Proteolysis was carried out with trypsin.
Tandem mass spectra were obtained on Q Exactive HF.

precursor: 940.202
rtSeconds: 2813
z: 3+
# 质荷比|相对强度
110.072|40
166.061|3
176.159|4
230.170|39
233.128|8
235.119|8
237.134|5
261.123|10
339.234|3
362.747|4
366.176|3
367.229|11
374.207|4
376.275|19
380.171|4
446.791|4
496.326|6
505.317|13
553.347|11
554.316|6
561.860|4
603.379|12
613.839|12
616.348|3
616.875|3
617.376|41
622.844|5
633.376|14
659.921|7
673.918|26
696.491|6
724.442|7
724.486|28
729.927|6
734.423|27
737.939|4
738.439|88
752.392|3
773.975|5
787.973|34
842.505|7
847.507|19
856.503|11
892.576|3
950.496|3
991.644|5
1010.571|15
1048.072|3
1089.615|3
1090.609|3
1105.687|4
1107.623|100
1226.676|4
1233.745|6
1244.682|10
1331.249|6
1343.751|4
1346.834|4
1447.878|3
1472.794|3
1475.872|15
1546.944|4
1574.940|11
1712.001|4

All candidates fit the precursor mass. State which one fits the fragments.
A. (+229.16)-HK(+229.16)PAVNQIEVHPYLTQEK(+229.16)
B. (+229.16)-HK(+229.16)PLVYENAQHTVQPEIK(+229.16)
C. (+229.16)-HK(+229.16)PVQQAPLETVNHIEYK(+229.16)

A.

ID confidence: very strong, 99%
What each peak is: 376.275 is y(1) | 505.317 is y(2) | 633.376 is y(3) | 734.423 is y(4) | 847.507 is y(5) | 1010.571 is y(6) | 1107.623 is y(7) | 554.316 is y(7)^2+ | 1244.682 is y(8) | 622.844 is y(8)^2+ | 1343.751 is y(9) | 1472.794 is y(10) | 1048.072 is y(16)^2+ | 367.229 is b(1) | 724.486 is b(2) | 362.747 is b(2)^2+ | 892.576 is b(4) | 446.791 is b(4)^2+ | 991.644 is b(5) | 496.326 is b(5)^2+ | 1105.687 is b(6) | 553.347 is b(6)^2+ | 1233.745 is b(7) | 617.376 is b(7)^2+ | 1346.834 is b(8) | 673.918 is b(8)^2+ | 1475.872 is b(9) | 738.439 is b(9)^2+ | 1574.940 is b(10) | 787.973 is b(10)^2+ | 1712.001 is b(11) | 856.503 is b(11)^2+ | 616.348 is y(3)-17 | 1089.615 is y(7)-18 | 1226.676 is y(8)-18 | 613.839 is y(8)-18^2+ | 729.927 is b(9)-17^2+ | 339.234 is a(1) | 696.491 is a(2) | 1447.878 is a(9) | 1546.944 is a(10) | 233.128 is int. PY-28 | 235.119 is int. HP | 237.134 is int. VH | 261.123 is int. PY | 366.176 is int. EVH | 374.207 is int. PYL | 110.072 is imm. H | 230.170 is whole tag | 1090.609 is y(7)-18 M+1